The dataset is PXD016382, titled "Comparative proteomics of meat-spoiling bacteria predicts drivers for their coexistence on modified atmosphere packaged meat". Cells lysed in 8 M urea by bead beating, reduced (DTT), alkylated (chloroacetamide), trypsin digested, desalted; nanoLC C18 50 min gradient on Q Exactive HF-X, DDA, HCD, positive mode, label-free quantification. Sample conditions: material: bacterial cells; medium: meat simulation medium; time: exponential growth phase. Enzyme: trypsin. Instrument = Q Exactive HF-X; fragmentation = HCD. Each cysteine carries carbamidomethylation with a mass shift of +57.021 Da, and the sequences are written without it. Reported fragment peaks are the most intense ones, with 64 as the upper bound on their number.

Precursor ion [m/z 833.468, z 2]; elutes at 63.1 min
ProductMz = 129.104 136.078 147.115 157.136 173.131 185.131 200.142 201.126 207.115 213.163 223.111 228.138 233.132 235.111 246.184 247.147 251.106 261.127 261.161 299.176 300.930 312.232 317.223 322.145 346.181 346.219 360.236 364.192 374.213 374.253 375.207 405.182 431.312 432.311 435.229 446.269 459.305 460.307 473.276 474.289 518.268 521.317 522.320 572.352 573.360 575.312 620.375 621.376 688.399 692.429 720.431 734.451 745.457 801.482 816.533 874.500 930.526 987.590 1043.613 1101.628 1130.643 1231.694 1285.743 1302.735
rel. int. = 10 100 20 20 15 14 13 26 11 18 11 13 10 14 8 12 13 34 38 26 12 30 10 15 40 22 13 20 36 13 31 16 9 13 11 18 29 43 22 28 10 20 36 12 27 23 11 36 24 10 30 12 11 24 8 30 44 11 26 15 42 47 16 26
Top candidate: ISYATSLELLEEAVK
Reliability: 99%
Modifications: none; Elemental formula: C75H124N16O26; Intensity explained: 40%; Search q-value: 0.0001; Species: Brochothrix thermosphacta
Peak assignments:
136.078 → imm(Y)
1231.694 → y11
930.526 → y8
1130.643 → y10
346.181 → b3-H2O
201.126 → b2
1043.613 → y9
1302.735 → y12
688.399 → y6
801.482 → y7
575.312 → y5
147.115 → y1
364.192 → b3
446.269 → y4
322.145 → internal-SYA
173.131 → a2
435.229 → b4
518.268 → b5-H2O
129.104 → y1-H2O
317.223 → y3
246.184 → y2